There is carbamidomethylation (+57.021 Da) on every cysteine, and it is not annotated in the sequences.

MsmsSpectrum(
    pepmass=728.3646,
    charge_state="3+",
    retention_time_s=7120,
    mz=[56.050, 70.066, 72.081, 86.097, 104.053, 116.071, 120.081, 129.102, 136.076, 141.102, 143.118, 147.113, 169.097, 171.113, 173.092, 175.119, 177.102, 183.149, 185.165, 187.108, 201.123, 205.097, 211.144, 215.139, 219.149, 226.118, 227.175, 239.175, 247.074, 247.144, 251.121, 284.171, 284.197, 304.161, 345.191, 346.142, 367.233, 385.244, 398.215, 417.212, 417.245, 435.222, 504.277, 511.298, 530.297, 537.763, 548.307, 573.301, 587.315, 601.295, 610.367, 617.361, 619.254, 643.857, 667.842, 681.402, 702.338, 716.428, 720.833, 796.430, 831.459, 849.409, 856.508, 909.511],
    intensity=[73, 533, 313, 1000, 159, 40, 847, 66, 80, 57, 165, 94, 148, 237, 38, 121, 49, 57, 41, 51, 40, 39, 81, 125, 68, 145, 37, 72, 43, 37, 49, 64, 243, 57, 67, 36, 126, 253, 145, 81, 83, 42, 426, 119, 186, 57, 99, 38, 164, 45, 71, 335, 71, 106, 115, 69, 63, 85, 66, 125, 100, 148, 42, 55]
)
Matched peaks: 175.119 = y1 +R, 304.161 = y2 +E, 417.245 = y3 +I, 504.277 = y4 +S, 617.361 = y5 +I, 716.428 = y6 +V, 831.459 = y7 +D, 667.842 = y12^2, 601.295 = b5, 702.338 = b6 +T, 849.409 = b7 +F, 537.763 = b10^2 +PAG, 120.081 = b2-NH3^2, 573.301 = a5, 141.102 = internal PA-CO, 169.097 = internal PA, 177.102 = internal GF-CO, 201.123 = internal IS, 205.097 = internal GF, 226.118 = internal PAG, 247.074 = internal MD, 346.142 = internal MDV, 417.212 = internal TFPA, 619.254 = internal PAGFMD, 70.066 = imm P, 72.081 = imm V, 86.097 = imm L/I, 104.053 = imm M
Candidate sequences:
1. VRTDETFPAGFMDVISIER | almost certain
Elemental formula: C96H151N25O31S
Precursor mass error: -0.4 ppm
Cleavages seen: 11 of 18
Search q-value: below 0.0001
Protein: 40S ribosomal protein S4 (CNAG_00640, J9VF99)
Location: 76-94
Residues the ladder does not order: V1-E5, P8-G10, F11-M12
Likely also present: GIITYIDAVLNHK [z=2] - 147.113 = y1, 171.113 = b2, 284.171 = y2, 284.197 = b3, 385.244 = b4, 398.215 = y3, 511.298 = y4, 548.307 = b5, 610.367 = y5, 681.402 = y6, 796.430 = y7, 909.511 = y8

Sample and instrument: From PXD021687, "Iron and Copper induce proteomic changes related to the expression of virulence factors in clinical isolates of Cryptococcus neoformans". The sample was sourced from Cryptococcus neoformans VNI. Sample conditions: strain: clinical isolate 2807 (VNI); material: cytoplasmic protein extract of yeast cells; medium: minimal medium. Cleavage enzyme: trypsin. The instrument used was Q Exactive HF.